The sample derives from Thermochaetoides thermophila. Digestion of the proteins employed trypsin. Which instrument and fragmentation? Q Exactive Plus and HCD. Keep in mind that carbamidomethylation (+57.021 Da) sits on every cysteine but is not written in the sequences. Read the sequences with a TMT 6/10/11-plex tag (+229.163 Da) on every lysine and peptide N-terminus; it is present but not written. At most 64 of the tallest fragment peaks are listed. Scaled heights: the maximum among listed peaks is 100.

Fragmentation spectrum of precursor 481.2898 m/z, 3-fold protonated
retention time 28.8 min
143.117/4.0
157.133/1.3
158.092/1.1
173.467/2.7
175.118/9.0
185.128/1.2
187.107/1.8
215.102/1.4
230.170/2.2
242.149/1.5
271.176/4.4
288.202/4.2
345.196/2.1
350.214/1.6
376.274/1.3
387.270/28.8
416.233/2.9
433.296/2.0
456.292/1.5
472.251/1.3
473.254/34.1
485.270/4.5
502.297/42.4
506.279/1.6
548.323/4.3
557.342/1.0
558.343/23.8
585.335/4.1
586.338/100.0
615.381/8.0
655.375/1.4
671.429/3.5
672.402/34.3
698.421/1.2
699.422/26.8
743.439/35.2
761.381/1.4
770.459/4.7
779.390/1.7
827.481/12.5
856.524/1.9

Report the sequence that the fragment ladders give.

With a charge of 3+, the precursor at m/z 481.2898 amounts to 1440.848 Da as a neutral molecule.

Starting from water plus a proton (19.018), the y series reads from the C-terminus:
y1 175.118: +156.100 = R
y2 288.202: +113.084 = L/I
y3 387.270: +99.068 = V
y4 502.297: +115.027 = a mass that would fit D
y5 615.381: +113.084 = L/I
y6 672.402: +57.021 = G
y7 743.439: +71.037 = A
y8 856.524: +113.085 = L/I
Whole peptide (MH+) minus the last y ion: 585.33 = an unread stretch

The b ions, taken from the N-terminus, build up from a proton (1.007):
b1 345.196: +344.189 = D with the terminal +229.16
b2 416.233: +71.037 = A
b3 473.254: +57.021 = G
b4 586.338: +113.084 = L/I
b5 699.422: +113.084 = L/I
b6 770.459: +71.037 = A
b7 827.481: +57.022 = G

Together the steps give DAGLLAGL[115.027]VLR, with each open stretch written as its mass. Read L as L or I.

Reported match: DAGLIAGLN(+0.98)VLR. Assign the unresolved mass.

N(+0.98) accounts for the 115.027 gap (calc. 115.027).
Whole peptide: calculated 1440.850 Da, measured 1440.848.

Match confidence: secure
Interpreted peaks:
ion	m/z
y1 +R	175.118
y2 +L	288.202
y3 +V	387.270
y4 +N(+0.98)	502.297
y5 +L	615.381
y6 +G	672.402
y7 +A	743.439
y8 +I	856.524
b1 +D	345.196
b2 +A	416.233
b3 +G	473.254
b4 +L	586.338
b5 +I	699.422
b6 +A	770.459
b7 +G	827.481
y1-NH3	158.092
y2-NH3	271.176
y4-NH3	485.270
y6-NH3	655.375
a4	558.343
a5	671.429
internal-IA-CO	157.133
internal-IA	185.128
internal-N(+0.98)V-CO	187.107
internal-N(+0.98)V	215.102
internal-AGL	242.149
tag ion	230.170